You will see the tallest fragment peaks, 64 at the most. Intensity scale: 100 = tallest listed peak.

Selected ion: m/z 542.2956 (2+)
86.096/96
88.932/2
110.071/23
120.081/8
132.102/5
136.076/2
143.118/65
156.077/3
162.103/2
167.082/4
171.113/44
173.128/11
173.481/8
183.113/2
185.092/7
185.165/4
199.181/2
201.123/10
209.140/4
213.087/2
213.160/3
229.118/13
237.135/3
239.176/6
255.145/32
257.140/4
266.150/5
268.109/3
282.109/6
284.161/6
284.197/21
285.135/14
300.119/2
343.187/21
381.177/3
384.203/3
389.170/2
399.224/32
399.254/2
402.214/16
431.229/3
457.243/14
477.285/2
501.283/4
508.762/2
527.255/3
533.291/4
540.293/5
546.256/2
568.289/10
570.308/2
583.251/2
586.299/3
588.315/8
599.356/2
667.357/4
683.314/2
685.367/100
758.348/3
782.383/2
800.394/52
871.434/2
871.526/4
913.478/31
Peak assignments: 255.145 (y2 +HV), 402.214 (y3 +F), 501.283 (y4 +V), 588.315 (y5 +S), 685.367 (y6 +P), 343.187 (y6(2+)), 800.394 (y7 +D), 913.478 (y8 +L), 457.243 (y8(2+)), 171.113 (b2 +GL), 284.197 (b3 +L), 399.224 (b4 +D), 237.135 (y2-18), 384.203 (y3-18), 570.308 (y5-18), 667.357 (y6-18), 782.383 (y7-18), 143.118 (a2), 533.291 (parent-18(2+)), 167.082 (internal-PS-18), 185.092 (internal-PS), 201.123 (internal-LD-28), 213.087 (internal-DP), 229.118 (internal-LD), 257.140 (internal-FH-28), 266.150 (internal-PSV-18), 282.109 (internal-DPS-18), 284.161 (internal-PSV), 285.135 (internal-FH), 300.119 (internal-DPS), 431.229 (internal-PSVF), 568.289 (internal-PSVFH), 86.096 (L/I immonium), 110.071 (H immonium), 120.081 (F immonium)
Sequence: GLLDPSVFHV (0.99)
Chemical formula: C51H78N12O14; Bond coverage: 7 of 9; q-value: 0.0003; Measured neutral mass: 1082.577 Da; Order not shown by the fragments: G1-L2, H9-V10

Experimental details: The sample analysed here came from Homo sapiens. The sample: run type: fraction series; strain: SK-N-MC expressing HLA-A*02:01; material: cells; health: Ewing sarcoma; treatment: interferon gamma; dose: 100 IU/mL; time: 24 h; extract: HLA class I peptides (bb7.2 immunoprecipitation); fraction: 2. Note that the peptides were measured with no protease digestion. Which instrument and fragmentation? Orbitrap Fusion and HCD.